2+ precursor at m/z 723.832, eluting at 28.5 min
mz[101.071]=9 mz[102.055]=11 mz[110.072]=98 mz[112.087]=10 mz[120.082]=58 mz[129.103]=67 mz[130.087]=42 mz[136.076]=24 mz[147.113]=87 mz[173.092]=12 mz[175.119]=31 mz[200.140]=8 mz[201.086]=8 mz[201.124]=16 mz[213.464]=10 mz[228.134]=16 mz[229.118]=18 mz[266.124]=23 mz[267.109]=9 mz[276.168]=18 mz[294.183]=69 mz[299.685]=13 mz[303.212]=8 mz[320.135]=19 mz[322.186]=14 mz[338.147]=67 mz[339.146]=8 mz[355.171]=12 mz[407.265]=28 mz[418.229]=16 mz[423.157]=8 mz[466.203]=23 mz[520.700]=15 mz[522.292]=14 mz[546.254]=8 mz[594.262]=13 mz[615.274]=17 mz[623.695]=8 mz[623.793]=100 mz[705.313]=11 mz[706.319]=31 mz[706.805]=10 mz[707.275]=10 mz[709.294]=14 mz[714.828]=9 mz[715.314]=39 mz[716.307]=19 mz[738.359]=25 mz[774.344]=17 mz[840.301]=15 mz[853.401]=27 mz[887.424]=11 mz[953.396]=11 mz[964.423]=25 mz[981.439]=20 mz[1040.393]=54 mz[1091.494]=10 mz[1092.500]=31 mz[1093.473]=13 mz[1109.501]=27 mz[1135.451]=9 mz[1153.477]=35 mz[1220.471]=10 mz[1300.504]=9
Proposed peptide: AEHQQDSEDLFK - 99%
Elemental formula: C61H91N17O24; Monoisotopic mass: 1445.6423 Da; Share of listed intensity explained: 76%; Bonds covered: 9 of 11; Source protein: SUN domain-containing protein 2 (SUN2, Q9UH99); Residues: 364-375; Taxon: Homo sapiens; Order not fixed by the main ion series: A1-E2, S7-E8
Marked peaks: y(1)+ 147.11; y(2)+ 294.18; y(3)+ 407.27; y(4)+ 522.29; y(6)+ 738.36; y(7)+ 853.40; y(8)+ 981.44; y(9)+ 1109.50; y(10)++ 623.79; b(2)+ 201.09; b(3)+ 338.15; b(4)+ 466.20; b(5)+ 594.26; b(6)+ 709.29; b(9)+ 1040.39; b(9)++ 520.70; b(10)+ 1153.48; y(1)-H2O+ 129.10; y(1)-NH3+ 130.09; y(8)-NH3+ 964.42; y(9)-H2O+ 1091.49; y(9)-NH3+ 1092.50; y(9)-H2O++ 546.25; y(10)-NH3++ 615.27; b(3)-H2O+ 320.14; b(10)-H2O+ 1135.45; a(2)+ 173.09; precursor-H2O++ 714.83; precursor-NH3++ 715.31; internal DL-CO 201.12; internal DL 229.12; internal HQ 266.12; internal EH 267.11; imm Q 101.07; imm E 102.06; imm H 110.07; imm F 120.08

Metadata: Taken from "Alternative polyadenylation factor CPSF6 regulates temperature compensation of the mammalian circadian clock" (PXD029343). This one is from Homo sapiens. Sample conditions: strain: U-2 OS; material: cells. Enzymatic digestion was performed using trypsin. The spectra come from Q Exactive HF, and fragmentation was by HCD.